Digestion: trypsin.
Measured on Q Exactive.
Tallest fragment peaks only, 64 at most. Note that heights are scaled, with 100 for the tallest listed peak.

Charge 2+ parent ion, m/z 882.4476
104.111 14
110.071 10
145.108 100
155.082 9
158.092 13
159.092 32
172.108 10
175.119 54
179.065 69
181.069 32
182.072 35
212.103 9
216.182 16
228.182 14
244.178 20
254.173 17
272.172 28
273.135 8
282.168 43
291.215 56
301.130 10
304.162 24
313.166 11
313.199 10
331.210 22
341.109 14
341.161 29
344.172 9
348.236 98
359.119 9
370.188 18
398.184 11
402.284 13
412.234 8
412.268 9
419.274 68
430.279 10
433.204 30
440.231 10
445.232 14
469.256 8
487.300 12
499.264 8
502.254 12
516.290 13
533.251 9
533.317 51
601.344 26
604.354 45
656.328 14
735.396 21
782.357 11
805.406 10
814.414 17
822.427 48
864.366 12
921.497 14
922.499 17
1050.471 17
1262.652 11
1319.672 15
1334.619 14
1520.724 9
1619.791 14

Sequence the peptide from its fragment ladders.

Precursor record: m/z 882.4476 | charge 2+ | neutral mass 1762.881 Da.

Here is the y series, read from the C-terminus and starting from water plus a proton (19.018):
y1 175.119: +156.101 = R
y2 304.162: +129.043 = E
y3 433.204: +129.042 = E
y(n) 864.366: +431.162 = residues not identified by this step
y(n) 1050.471: +186.105 = possibly S + V
y(n) 1334.619: +284.148 = possibly Q + R
y(n) 1520.724: +186.105 = possibly S + V
Delta mass, final y ion to intact peptide (MH+): 243.16 = V with the terminal +144.10

Take a proton (1.007) as the start and read the b series from the N-terminus:
b1 244.178: +243.171 = V with the terminal +144.10
b2 331.210: +87.032 = S
b3 430.279: +99.069 = V
b4 487.300: +57.021 = G
b5 601.344: +114.044 = N

Between the cleavages of b 601.344 and y 1050.471, by the precursor mass: 113.08 = L/I

Putting the steps together: (itraq4)-VSVGNL{186.105}{431.162}EER. This is not a full sequence. L stands for leucine or isoleucine, which have the same mass.

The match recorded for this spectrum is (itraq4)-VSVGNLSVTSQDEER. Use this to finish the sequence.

186.105: SV, 186.100 by calculation
431.162: TSQD, 431.165 by calculation
Whole peptide: calculated 1762.882 Da, measured 1762.881.

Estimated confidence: 99%
Labelled peaks:
* 145.108 = intact tag
* 175.119 = y1
* 433.204 = y3
* 601.344 = b5
* 304.162 = y2
* 331.210 = b2
* 244.178 = b1
* 1050.471 = y9
* 216.182 = a1
* 1334.619 = y12
* 158.092 = y1-NH3
* 402.284 = a3
* 864.366 = y7
* 487.300 = b4
* 430.279 = b3
* 313.199 = b2-H2O
* 412.268 = b3-H2O
* 1520.724 = y14